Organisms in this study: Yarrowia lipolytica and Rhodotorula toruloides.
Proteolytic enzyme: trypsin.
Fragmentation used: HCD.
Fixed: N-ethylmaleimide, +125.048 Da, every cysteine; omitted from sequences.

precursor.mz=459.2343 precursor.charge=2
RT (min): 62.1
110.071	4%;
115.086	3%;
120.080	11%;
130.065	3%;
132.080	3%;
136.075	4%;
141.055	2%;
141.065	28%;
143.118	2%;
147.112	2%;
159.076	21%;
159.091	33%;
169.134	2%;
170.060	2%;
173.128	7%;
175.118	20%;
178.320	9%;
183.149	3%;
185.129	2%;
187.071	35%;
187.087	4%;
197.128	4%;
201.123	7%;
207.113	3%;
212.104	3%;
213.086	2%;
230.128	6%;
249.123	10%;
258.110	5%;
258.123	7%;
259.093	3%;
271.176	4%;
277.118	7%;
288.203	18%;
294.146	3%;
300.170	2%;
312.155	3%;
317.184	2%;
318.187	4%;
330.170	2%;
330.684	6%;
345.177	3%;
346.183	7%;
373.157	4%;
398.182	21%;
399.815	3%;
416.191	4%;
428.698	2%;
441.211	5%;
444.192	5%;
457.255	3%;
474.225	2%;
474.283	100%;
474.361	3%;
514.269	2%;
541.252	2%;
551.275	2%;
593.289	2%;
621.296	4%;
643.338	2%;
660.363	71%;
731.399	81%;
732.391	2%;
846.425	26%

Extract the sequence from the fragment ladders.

Precursor m/z = 459.2343, charge = 2+, neutral mass = 916.454 Da.

y ladder as read from the C-terminus, with water plus a proton (19.018) as the base:
y1 175.118: +156.100 = R
y2 288.203: +113.085 = L/I
y3 474.283: +186.080 = W
y4 660.363: +186.080 = W
y5 731.399: +71.036 = A
y6 846.425: +115.026 = D
What remains between the final y ion and the whole peptide (MH+)? 71.04 = A

b series from the N-terminal end, starting value H+ (1.007):
b(n) 187.071: +186.064 = a gap consistent with W, or A + D, or E + G
b(n) 258.110: +71.039 = A
b(n) 444.192: +186.082 = W
What remains between the final b ion and the whole peptide (MH+, less water)? 455.26 = an unassigned stretch

The matched peptide is ADAWWLR, calculated mass 916.456 Da. The steps do not tell L from I, so the letters chosen there are not shown by the ladders.

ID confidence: 99%
Marked peaks: 159.076: a2, 159.091: Imm-W, 175.118: y1, 187.071: b2, 230.128: internal AW-CO, 258.110: b3, 258.123: internal AW, 271.176: y2-NH3, 288.203: y2, 300.170: internal WL, 330.684: y4++, 416.191: a4, 444.192: b4, 457.255: y3-NH3, 474.283: y3, 643.338: y4-NH3, 660.363: y4, 731.399: y5, 846.425: y6